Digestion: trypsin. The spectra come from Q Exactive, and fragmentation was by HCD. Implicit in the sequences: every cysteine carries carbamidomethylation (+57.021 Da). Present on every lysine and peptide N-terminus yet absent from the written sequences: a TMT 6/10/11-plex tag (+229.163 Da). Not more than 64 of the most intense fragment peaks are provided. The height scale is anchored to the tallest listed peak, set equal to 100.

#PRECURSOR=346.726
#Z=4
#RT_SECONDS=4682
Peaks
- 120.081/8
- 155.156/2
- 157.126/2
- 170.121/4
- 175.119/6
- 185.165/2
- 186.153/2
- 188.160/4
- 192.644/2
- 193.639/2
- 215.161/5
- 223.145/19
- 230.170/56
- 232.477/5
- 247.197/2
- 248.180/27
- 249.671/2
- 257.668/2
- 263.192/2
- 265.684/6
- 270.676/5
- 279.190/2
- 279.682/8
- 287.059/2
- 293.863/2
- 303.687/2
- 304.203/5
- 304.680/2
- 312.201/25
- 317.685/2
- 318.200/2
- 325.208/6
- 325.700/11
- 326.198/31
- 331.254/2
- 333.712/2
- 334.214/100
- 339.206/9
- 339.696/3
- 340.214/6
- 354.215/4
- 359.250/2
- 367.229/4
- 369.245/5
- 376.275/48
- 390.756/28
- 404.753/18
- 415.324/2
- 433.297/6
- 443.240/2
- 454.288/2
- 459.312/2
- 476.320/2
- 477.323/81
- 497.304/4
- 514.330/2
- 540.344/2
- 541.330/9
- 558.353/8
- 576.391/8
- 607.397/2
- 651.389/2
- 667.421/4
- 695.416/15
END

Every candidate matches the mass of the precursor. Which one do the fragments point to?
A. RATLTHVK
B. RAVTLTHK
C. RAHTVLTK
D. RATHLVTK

D - RATHLVTK.

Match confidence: very high, 99%
Annotation:
193.64 → b1++
230.17 → tag ion
232.48 → b4+++
270.68 → b3-H2O++
279.68 → b3++
339.21 → b4-H2O++
339.70 → b4-NH3++
359.25 → y1-NH3
376.28 → y1
404.75 → b5++
454.29 → b6++
459.31 → y2-H2O
477.32 → y2
540.34 → b3-H2O
541.33 → b3-NH3
558.35 → b3
576.39 → y3
667.42 → a4
695.42 → b4